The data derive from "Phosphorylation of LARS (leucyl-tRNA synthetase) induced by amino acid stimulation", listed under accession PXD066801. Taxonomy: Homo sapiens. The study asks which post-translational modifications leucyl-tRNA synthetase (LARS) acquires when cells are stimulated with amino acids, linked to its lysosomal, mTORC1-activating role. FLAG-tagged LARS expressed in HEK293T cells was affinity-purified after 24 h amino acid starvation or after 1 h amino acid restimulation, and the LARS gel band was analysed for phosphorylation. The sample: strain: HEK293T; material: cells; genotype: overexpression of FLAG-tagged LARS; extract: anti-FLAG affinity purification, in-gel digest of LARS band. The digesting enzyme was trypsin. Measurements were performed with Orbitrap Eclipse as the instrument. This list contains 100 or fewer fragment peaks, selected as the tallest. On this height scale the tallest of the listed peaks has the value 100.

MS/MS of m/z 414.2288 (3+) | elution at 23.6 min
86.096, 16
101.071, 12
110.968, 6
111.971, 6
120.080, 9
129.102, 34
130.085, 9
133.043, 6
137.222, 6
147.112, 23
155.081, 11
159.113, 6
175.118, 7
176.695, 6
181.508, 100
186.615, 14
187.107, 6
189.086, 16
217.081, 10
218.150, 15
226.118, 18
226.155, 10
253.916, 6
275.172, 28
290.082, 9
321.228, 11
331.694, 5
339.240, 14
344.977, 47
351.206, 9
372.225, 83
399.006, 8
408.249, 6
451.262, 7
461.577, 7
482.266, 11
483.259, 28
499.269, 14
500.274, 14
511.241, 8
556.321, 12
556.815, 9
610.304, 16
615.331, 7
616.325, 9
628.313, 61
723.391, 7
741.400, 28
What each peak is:
L/I immonium: 86.096
Q immonium: 101.071
y1-18: 129.102
y1-17: 130.085
C(cam) immonium: 133.043
y1: 147.112
int PG: 155.081
y4^2: 186.615
y2: 218.150
int QP: 226.118
b2: 226.155
y3: 275.172
int C(cam)E: 290.082
b3-18: 321.228
b3: 339.240
y4: 372.225
y5-17: 483.259
b4: 499.269
b5-18: 610.304
b5: 628.313
b6-18: 723.391
b6: 741.400
Peptide: KPLC(cam)ELQPGAK
Probability: 0.99
Also possible: none found
Mods: carbamidomethylation on C4 | Molecular formula: C54H93N15O16S | Calculated mass: 1239.6645 Da | Mass error: +0.0 ppm | Share of listed intensity explained: 58% | Bond coverage: 9 of 10 | Protein match: Bifunctional glutamate/proline--tRNA ligase (EPRS1, P07814) | Position in protein: 1484-1494 | Protein's organism: Homo sapiens | Neutral mass: 1239.665 Da | Specificity: one end was not made by the enzyme | Order not shown by the fragments: K1-P2